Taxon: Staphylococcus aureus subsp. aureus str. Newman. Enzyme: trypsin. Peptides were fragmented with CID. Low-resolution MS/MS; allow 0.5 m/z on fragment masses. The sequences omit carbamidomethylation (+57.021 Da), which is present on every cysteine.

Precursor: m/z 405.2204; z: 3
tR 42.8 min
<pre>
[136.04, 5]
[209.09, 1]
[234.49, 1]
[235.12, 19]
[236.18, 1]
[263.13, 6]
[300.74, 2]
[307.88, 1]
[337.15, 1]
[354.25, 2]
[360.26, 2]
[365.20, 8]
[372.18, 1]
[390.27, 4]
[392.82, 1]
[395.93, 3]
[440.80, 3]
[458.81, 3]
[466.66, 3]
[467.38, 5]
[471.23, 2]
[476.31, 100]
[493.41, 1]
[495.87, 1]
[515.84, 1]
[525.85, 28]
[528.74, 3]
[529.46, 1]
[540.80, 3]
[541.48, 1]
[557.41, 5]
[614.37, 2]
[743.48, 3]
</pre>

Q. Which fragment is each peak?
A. a2 (235.12); b2 (263.13); y3 (354.25); b6-H2O++ (365.20); y7++ (440.80); y8++ (476.31); y9++ (525.85); y5 (614.37); y6 (743.48)

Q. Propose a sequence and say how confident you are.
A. YVAHEFIQAK[Label:13C(6)15N(2)] - 0.99

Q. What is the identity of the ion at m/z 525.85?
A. The peak at m/z 525.85 belongs to y9++, i.e. the last 9 residues (VAHEFIQAK), charge 2+.

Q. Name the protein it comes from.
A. N5-carboxyaminoimidazole ribonucleotide synthase (purK, Q99V32), residues 48 to 57.

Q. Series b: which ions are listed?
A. b2.

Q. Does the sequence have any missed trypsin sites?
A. The peptide contains none.